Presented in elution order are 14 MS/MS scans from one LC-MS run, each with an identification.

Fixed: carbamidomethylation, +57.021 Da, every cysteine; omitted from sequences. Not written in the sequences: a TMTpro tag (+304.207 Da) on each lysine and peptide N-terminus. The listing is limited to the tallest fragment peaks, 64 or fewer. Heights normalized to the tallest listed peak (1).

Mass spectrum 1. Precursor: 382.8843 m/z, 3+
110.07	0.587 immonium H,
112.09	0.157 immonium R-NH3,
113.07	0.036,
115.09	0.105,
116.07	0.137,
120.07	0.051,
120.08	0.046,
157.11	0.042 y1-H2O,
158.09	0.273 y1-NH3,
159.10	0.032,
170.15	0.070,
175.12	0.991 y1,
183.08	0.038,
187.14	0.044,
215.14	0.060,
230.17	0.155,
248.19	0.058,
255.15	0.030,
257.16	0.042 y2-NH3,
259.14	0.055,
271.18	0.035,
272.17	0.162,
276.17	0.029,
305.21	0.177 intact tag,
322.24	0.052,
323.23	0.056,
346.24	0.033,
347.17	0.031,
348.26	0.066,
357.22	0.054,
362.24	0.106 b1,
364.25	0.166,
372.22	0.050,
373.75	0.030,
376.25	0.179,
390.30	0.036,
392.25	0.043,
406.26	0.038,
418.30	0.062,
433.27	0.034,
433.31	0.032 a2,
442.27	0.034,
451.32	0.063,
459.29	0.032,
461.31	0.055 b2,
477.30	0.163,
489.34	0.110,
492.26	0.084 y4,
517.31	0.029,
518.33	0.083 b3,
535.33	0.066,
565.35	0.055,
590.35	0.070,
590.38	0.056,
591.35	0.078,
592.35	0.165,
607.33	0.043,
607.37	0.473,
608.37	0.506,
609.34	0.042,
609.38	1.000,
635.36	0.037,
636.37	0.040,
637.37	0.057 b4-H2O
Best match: GVGHSMVR (confidence 95%)

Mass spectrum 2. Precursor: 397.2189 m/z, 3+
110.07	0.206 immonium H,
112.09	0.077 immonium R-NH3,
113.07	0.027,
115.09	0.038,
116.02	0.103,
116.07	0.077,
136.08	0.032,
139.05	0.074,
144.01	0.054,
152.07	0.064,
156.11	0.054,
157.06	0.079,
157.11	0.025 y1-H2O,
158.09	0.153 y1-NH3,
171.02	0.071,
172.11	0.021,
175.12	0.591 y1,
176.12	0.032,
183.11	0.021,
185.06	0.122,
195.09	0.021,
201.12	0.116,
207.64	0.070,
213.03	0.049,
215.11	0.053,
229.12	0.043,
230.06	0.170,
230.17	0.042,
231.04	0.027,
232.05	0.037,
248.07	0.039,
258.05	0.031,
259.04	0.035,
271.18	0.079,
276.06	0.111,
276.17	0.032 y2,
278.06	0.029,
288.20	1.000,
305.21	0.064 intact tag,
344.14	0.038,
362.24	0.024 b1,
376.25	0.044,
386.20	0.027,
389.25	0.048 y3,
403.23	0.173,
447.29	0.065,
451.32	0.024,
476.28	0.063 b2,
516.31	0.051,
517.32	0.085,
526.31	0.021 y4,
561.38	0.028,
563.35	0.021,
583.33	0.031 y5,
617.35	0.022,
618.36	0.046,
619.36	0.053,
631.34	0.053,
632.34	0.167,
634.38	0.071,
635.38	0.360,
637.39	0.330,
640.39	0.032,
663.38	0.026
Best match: GNMGHLTR (confidence 99%)

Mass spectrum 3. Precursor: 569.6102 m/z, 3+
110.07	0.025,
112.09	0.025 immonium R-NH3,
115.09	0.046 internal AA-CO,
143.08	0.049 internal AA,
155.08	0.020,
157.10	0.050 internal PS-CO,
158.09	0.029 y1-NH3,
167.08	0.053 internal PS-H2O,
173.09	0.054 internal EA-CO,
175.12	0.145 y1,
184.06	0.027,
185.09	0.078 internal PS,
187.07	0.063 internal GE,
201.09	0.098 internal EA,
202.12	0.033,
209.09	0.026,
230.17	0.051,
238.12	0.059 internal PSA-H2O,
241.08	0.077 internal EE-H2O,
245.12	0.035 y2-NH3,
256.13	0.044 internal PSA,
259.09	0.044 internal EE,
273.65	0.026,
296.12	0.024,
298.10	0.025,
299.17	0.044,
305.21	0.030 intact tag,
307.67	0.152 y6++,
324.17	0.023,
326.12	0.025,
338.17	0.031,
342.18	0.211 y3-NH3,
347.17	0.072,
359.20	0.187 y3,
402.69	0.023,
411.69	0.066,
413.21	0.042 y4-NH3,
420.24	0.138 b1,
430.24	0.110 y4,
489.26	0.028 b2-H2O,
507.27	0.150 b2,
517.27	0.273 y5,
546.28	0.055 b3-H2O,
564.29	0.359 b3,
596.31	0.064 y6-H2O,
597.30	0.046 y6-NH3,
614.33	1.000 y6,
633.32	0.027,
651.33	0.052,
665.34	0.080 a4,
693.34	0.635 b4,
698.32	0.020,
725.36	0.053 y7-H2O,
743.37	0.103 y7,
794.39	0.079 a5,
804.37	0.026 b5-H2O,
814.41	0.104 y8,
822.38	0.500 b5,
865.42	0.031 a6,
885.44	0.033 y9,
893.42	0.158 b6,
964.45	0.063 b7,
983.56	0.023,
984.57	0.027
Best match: DSGEEAAEPSAPSR (confidence 99%)

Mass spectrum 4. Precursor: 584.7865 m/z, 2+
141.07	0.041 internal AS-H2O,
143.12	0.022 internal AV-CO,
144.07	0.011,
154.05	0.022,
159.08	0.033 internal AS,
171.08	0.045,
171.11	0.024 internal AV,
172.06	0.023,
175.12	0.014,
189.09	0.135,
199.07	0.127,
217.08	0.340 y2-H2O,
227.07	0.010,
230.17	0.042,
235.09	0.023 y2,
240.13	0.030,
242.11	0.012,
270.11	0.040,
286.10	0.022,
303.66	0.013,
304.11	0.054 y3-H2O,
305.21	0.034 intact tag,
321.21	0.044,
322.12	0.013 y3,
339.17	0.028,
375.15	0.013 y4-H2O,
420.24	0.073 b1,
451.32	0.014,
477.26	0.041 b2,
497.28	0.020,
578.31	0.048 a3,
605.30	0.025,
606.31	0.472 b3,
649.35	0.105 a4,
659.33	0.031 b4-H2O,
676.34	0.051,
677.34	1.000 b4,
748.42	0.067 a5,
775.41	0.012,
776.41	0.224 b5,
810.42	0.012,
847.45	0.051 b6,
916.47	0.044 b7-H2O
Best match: DGEAVASES (confidence 99%)

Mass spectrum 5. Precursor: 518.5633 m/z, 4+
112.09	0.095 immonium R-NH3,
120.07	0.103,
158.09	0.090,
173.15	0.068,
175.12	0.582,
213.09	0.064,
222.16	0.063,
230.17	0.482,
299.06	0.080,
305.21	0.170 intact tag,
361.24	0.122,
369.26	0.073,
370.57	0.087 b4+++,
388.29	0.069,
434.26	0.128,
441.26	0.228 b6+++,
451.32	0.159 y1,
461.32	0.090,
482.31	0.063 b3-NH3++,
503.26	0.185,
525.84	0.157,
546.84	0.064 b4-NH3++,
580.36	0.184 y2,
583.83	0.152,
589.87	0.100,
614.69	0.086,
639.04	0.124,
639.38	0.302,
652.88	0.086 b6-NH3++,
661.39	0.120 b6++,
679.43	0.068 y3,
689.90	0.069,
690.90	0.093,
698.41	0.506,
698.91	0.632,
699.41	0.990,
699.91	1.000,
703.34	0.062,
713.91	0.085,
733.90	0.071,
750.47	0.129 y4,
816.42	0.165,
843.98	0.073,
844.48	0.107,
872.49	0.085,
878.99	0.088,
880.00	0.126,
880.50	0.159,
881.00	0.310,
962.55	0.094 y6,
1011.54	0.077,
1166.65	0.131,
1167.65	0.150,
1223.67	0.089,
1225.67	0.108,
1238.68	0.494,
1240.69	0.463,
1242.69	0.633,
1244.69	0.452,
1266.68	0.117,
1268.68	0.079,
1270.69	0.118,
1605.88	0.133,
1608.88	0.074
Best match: SRKEPDAVEK (confidence 90%)

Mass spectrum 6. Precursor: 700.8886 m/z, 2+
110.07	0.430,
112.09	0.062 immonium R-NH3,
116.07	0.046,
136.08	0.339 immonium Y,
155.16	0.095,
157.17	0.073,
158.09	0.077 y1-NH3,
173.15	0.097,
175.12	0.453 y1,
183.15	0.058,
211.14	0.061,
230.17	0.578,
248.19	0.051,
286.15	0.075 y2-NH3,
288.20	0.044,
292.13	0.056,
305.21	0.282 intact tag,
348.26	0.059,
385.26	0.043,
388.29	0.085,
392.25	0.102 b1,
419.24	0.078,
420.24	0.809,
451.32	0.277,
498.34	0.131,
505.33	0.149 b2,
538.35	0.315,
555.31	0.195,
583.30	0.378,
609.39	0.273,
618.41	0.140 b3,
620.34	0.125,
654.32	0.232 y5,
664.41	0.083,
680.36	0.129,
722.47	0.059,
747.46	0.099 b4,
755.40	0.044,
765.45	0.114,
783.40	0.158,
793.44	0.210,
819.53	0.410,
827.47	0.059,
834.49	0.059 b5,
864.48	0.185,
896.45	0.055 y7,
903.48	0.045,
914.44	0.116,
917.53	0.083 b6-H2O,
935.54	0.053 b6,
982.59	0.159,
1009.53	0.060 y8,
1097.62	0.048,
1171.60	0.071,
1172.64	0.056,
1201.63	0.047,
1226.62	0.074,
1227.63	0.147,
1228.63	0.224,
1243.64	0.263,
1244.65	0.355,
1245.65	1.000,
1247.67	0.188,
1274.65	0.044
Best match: SLLESTYQR (confidence 99%)
Likely co-fragmented peptide: DYPLASK/2 at m/z 701.42, with 451.32 y1, 538.35 y2, 583.30 b2, 609.39 y3, 680.36 b3, 722.47 y4, 793.44 b4, 819.53 y5, 864.48 b5, 982.59 y6

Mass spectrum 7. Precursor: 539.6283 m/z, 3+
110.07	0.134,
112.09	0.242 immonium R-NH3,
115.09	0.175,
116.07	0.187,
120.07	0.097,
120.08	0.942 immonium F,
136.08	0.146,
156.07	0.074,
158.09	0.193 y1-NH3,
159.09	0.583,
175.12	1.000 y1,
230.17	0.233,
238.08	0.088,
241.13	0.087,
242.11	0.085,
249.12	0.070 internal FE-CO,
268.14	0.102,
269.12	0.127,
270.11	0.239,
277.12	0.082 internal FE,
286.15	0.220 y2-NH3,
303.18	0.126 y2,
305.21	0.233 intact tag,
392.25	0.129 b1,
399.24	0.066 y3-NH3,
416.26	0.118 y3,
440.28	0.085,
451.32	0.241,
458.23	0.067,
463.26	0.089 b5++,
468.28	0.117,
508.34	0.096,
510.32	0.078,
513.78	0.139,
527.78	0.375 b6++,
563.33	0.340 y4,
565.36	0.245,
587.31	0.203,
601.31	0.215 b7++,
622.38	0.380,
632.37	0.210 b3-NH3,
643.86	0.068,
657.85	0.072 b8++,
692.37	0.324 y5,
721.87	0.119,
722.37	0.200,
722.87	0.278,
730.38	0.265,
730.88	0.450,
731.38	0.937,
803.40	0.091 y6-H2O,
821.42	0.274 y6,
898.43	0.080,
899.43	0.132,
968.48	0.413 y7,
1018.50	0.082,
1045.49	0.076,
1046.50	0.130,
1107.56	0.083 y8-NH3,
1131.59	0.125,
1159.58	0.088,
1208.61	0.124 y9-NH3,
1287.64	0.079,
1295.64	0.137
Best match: STRFEEFLQR (confidence 99%)

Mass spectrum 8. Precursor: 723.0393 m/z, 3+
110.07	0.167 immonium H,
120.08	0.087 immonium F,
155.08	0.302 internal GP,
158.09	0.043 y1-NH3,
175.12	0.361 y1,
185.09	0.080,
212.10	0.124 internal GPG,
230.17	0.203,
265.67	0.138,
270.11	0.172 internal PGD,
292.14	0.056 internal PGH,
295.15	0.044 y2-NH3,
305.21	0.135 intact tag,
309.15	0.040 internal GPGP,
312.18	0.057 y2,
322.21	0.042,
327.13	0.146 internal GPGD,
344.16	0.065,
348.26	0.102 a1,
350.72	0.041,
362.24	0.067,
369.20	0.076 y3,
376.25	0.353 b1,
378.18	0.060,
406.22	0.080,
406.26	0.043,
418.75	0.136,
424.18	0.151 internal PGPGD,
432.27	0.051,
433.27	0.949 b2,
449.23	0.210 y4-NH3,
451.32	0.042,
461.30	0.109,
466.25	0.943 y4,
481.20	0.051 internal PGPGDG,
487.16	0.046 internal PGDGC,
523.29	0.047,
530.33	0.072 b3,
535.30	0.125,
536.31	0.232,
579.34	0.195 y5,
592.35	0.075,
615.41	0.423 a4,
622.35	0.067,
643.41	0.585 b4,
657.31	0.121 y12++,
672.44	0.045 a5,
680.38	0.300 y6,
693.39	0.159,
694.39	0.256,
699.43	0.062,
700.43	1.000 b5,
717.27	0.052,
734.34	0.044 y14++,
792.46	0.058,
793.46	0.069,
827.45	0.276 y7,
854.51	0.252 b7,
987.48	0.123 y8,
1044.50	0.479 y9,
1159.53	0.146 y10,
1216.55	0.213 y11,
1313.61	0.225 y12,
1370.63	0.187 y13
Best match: AGPLGPGPGDGCFTLPGHR (confidence 99%)

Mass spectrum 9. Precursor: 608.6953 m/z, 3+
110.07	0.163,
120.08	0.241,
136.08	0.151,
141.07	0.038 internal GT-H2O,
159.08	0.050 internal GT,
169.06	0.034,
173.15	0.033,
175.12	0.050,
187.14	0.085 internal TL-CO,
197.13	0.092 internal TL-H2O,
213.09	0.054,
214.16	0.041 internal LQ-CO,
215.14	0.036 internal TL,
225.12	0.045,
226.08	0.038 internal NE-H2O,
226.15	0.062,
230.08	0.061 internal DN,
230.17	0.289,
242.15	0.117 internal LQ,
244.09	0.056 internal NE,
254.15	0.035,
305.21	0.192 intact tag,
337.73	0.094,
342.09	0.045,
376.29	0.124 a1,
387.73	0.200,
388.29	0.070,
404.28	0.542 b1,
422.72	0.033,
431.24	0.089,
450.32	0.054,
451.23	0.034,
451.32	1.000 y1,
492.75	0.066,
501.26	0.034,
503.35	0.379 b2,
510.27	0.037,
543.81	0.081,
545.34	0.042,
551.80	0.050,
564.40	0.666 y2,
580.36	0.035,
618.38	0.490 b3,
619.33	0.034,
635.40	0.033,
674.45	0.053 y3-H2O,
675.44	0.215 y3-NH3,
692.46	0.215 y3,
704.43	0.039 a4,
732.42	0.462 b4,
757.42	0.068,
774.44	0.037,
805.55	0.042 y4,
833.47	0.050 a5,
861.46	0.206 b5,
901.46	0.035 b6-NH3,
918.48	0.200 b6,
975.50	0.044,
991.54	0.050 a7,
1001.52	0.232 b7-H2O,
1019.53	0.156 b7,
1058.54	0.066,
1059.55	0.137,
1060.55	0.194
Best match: VVDNEGTLQLK (confidence 99%)

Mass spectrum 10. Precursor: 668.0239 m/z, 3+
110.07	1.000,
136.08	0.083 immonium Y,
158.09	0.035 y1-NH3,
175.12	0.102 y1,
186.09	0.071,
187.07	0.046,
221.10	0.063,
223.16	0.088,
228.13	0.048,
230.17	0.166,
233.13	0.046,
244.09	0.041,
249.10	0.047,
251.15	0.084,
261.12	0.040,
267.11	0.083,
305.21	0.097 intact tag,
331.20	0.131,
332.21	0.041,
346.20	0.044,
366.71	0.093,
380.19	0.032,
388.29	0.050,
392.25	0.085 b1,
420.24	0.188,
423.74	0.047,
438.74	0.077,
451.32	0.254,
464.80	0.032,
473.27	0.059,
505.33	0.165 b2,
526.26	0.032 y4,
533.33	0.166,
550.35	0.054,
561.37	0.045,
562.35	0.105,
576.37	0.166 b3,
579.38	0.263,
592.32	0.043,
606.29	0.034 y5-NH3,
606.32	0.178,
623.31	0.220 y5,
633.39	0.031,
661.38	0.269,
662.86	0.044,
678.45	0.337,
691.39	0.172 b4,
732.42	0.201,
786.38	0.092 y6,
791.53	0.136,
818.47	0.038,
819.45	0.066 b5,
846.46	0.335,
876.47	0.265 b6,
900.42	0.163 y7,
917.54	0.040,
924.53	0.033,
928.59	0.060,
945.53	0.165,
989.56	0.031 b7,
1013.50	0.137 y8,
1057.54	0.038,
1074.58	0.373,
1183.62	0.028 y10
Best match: SLADQGIINYPYSTR (confidence 99%)
Likely co-fragmented peptide: DLQANVEHLVQK/3 at m/z 668.06, with 451.32 y1, 533.33 b2, 579.38 y2, 661.38 b3, 678.45 y3, 732.42 b4, 791.53 y4, 846.46 b5, 928.59 y5, 945.53 b6, 1074.58 b7

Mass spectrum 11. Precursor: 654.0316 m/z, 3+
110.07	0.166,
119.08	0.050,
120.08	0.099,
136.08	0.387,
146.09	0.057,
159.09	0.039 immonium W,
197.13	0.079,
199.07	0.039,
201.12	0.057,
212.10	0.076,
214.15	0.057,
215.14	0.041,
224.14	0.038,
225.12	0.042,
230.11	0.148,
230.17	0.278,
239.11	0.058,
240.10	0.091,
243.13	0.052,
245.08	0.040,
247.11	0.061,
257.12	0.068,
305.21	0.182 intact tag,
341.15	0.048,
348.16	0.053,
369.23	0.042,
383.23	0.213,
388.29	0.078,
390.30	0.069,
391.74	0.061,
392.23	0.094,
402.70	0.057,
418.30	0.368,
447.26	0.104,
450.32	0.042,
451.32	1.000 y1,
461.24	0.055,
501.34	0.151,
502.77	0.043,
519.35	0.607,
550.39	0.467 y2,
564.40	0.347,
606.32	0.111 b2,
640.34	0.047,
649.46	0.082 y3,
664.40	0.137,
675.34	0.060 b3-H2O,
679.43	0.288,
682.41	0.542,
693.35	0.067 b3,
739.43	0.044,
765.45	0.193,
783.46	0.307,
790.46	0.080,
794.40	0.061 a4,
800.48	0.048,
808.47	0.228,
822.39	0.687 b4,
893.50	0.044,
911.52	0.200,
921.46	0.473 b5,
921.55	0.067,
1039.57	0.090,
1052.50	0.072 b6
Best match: WDSEVMASTVVK (confidence 99%)
Likely co-fragmented peptide: LTYTQQLEDLK/3 at m/z 654.05, with 519.35 b2, 564.40 y2, 679.43 y3, 682.41 b3, 783.46 b4, 808.47 y4, 911.52 b5, 921.55 y5, 1039.57 b6

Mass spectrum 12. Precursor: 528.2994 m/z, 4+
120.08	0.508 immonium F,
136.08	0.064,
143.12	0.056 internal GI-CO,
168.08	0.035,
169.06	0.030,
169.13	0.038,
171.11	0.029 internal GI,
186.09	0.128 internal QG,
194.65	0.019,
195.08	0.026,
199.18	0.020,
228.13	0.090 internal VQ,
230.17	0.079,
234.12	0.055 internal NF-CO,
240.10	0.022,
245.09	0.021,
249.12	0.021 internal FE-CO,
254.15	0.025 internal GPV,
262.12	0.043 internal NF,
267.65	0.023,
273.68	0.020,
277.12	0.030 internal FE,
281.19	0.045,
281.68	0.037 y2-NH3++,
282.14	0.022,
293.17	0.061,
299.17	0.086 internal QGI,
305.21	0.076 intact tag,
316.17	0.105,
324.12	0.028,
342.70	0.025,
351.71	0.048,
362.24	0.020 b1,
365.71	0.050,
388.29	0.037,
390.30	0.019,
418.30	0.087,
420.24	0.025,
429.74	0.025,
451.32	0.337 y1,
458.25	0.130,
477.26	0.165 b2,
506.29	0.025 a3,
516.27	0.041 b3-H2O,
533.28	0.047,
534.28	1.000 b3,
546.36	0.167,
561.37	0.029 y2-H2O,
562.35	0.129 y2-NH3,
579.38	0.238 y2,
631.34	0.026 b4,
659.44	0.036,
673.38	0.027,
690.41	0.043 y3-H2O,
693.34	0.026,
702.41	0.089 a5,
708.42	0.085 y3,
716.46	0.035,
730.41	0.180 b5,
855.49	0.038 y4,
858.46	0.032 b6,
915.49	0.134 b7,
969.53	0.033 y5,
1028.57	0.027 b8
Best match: GDGPVQGIINFEQK (confidence 99%)

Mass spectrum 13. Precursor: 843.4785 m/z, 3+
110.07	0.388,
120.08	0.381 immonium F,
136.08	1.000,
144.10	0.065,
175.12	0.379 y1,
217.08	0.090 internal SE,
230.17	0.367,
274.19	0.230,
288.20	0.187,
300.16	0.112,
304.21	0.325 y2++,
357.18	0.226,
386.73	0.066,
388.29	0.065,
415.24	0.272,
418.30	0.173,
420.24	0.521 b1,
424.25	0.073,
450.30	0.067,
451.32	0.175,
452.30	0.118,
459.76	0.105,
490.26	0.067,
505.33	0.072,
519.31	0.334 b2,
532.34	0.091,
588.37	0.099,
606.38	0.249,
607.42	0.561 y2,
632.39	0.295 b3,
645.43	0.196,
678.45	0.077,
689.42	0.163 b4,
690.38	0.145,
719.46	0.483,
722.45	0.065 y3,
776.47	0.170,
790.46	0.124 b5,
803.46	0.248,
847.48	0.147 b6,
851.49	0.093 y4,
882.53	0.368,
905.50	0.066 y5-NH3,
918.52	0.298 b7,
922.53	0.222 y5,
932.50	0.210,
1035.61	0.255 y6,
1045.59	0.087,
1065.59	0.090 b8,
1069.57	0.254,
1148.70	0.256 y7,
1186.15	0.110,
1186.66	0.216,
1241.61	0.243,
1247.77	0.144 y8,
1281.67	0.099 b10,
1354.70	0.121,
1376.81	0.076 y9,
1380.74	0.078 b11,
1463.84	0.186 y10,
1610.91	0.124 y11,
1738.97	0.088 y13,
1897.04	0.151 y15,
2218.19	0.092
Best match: DVLGTGAFSEVILAEDKR (confidence 99%)
Likely co-fragmented peptide: ISTLYYQLGDHELSLSEVR/3 at m/z 843.12, with 274.19 y2, 490.26 y4, 505.33 b2, 606.38 b3, 690.38 y6, 719.46 b4, 803.46 y7, 882.53 b5, 932.50 y8, 1045.59 b6, 1069.57 y9, 1241.61 y11, 1354.70 y12

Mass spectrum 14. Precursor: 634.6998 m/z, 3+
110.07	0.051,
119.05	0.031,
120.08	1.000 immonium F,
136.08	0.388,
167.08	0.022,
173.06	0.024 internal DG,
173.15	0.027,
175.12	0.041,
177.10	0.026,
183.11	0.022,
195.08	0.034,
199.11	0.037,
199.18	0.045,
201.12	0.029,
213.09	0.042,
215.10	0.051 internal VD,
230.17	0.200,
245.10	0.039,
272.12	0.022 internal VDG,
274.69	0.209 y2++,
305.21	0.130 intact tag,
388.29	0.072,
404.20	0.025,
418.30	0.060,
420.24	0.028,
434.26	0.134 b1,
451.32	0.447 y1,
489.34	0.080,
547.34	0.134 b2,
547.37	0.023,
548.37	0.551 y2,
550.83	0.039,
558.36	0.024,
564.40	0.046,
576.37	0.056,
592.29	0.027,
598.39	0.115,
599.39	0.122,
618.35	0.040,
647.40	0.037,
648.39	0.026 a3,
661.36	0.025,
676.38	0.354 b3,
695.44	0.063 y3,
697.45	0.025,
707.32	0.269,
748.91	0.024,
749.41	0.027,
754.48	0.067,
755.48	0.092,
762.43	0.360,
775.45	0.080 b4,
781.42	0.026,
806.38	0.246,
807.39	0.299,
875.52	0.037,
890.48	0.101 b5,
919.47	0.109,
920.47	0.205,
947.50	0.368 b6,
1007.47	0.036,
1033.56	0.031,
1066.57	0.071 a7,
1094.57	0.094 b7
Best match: EIEVDGFLFPK (confidence 99%)

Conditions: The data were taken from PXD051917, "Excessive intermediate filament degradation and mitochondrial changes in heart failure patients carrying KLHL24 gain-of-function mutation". The sample comes from Homo sapiens. Digest: trypsin. Instrument: Orbitrap Exploris 480; fragmentation: HCD.